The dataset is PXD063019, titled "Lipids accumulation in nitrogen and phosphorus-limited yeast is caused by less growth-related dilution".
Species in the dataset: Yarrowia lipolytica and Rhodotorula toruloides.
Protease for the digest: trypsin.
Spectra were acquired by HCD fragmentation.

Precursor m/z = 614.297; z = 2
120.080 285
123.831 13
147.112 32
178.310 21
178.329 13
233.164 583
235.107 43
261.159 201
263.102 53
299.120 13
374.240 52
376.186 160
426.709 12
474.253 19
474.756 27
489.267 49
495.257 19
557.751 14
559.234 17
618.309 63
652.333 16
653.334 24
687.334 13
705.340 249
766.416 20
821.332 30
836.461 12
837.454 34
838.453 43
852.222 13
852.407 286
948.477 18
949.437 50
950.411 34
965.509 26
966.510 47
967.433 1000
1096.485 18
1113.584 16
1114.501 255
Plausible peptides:
- LFDFSEDNLK, probability 0.99
Modified residues: none
Share of listed intensity explained: 87%
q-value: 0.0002
Peak identities: 967.433: y8, 233.164: a2, 852.407: y7, 120.080: imm. F, 1114.501: y9, 705.340: y6, 261.159: b2, 376.186: b3, 618.309: y5, 263.102: internal FD, 374.240: y3, 489.267: y4, 235.107: internal FS, 950.411: y8-NH3, 147.112: y1, 1096.485: y9-H2O, 557.751: y9(2+), 687.334: y6-H2O, 426.709: y7(2+)